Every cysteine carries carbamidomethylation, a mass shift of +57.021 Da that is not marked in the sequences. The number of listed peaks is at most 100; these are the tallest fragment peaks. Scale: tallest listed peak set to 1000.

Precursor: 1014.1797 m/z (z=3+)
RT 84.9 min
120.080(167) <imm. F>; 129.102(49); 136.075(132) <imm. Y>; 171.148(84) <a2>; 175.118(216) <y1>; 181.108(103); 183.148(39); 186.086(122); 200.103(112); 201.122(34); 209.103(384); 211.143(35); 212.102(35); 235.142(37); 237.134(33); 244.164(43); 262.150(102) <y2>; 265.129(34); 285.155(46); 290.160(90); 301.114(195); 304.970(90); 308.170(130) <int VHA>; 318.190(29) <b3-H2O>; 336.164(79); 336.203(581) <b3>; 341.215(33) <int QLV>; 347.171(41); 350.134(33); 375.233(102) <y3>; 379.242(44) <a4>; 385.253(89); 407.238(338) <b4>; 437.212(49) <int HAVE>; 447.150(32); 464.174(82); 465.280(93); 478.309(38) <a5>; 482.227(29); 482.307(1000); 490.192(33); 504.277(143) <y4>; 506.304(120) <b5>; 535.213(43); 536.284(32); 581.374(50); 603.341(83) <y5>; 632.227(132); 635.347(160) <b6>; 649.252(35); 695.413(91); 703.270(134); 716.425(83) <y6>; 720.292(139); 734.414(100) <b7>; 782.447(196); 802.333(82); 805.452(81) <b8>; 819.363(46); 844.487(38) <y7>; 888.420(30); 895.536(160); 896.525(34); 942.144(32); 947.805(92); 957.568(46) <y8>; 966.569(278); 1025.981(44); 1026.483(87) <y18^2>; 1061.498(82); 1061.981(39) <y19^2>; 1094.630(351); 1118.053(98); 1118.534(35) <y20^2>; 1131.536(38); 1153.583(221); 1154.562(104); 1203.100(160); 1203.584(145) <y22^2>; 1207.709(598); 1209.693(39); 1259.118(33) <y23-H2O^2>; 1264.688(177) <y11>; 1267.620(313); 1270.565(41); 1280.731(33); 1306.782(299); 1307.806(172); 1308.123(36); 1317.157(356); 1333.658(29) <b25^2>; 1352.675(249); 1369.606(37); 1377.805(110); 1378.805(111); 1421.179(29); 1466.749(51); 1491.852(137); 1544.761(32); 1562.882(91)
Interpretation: VVHAVEVALATFNAESNGSYLQLVEISR with an aluminium ion in place of three protons (+23.958 Da) (unlocalised) (0.90)
From protein: Alpha-2-HS-glycoprotein (AHSG, P12763)
Protein positions: 160-187
Organism: Bos taurus
Observed mass: 3039.517 Da

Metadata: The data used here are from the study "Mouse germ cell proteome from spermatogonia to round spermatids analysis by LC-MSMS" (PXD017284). The sample analysed here came from Mus musculus. The sample: material: male germ cells; fraction: fraction 5. Proteins were cut into peptides with trypsin. Fragment spectra were generated by HCD and measured on Q Exactive HF.